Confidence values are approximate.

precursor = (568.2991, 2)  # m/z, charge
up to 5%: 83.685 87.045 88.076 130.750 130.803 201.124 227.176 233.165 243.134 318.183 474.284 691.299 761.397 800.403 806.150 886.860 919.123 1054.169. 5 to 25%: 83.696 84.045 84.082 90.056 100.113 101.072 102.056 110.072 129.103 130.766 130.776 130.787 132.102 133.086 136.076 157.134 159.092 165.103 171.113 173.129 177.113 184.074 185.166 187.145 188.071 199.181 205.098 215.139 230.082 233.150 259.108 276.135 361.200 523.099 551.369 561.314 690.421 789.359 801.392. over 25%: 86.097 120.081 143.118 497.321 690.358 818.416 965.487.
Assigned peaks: 84.05 [imm(E-H2O)], 86.10 [imm(L/I)], 101.07 [imm(Q)], 102.06 [imm(E)], 120.08 [imm(F)], 143.12 [a2], 159.09 [imm(W)], 171.11 [b2], 173.13 [int SI-CO], 201.12 [int SI], 205.10 [y1], 276.14 [int FQ], 318.18 [b3], 361.20 [y2], 474.28 [y3], 561.31 [y4], 690.36 [y5], 800.40 [y6-H2O], 801.39 [y6-NH3], 818.42 [y6], 965.49 [y7]
Ranked matches:
  AVFQESIRW, near certain, 99%
Chemical formula: C53H78N14O14
Monoisotopic mass: 1134.5822 Da
Intensity explained: 62%
Bond coverage: 7 of 8
Observed mass: 1134.584 Da
Stretches of unproven order: A1-V2

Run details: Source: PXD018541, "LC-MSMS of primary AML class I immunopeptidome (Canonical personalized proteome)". Organism(s): Homo sapiens. Experimental condition: material: leukemic blasts; clinical group: acute myeloid leukemia; extract: MHC class I peptides. There was no protease digestion in this experiment. Data acquired on Q Exactive HF.